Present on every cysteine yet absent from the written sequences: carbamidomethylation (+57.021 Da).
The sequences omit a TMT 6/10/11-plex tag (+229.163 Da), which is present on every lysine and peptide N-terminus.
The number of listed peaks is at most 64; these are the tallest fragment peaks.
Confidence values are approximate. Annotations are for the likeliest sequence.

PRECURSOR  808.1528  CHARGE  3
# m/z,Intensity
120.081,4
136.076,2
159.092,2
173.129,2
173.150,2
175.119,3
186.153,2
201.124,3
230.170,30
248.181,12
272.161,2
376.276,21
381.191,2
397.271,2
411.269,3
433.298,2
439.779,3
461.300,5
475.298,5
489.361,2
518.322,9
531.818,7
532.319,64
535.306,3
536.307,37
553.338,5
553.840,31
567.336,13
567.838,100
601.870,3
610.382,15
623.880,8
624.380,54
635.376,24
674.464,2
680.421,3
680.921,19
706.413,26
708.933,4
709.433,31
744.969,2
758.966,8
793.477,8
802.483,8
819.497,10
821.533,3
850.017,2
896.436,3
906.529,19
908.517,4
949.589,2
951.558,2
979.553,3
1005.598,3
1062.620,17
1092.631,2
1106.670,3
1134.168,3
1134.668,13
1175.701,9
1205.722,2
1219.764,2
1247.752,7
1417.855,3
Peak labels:
376.276  y1 +K
536.307  y2 +C
635.376  y3 +V
706.413  y4 +A
819.497  y5 +L
906.529  y6 +S
1005.598  y7 +V
1062.620  y8 +G
531.818  y8++
1175.701  y9 +L
680.421  y11++ +AI
674.464  b2 +SK
821.533  b3 +F
411.269  b3++
439.779  b4++ +G
949.589  b5 +A
475.298  b5++
532.319  b6++ +N
1134.668  b7 +A
567.838  b7++
1247.752  b8 +I
624.380  b8++
680.921  b9++ +L
1417.855  b10 +G
709.433  b10++
758.966  b11++ +V
802.483  b12++ +S
793.477  b12-H2O++
850.017  b13-H2O++
1106.670  a7
1219.764  a8
173.129  int(SL-CO)
201.124  int(SL)
272.161  int(SLA)
120.081  Imm-F
230.170  whole tag
Best match: SKFGANAILGVSLAVCK (almost certain)
Molecular formula: C101[13C]12H191N24[15N]3O28S | Calculated mass: 2421.4386 Da | Error: -0.8 ppm | Backbone bonds with an ion: 15 of 16 | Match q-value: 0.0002 | Stretches of unproven order: S1-K2

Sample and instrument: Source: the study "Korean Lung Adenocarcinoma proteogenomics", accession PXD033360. Sample organism: Homo sapiens. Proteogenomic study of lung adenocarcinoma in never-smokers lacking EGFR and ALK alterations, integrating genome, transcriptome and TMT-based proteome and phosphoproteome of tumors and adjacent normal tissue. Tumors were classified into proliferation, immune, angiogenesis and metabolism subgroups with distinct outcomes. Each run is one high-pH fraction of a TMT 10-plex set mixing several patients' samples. enzyme=trypsin. Fragmentation by HCD; spectra measured on Q Exactive.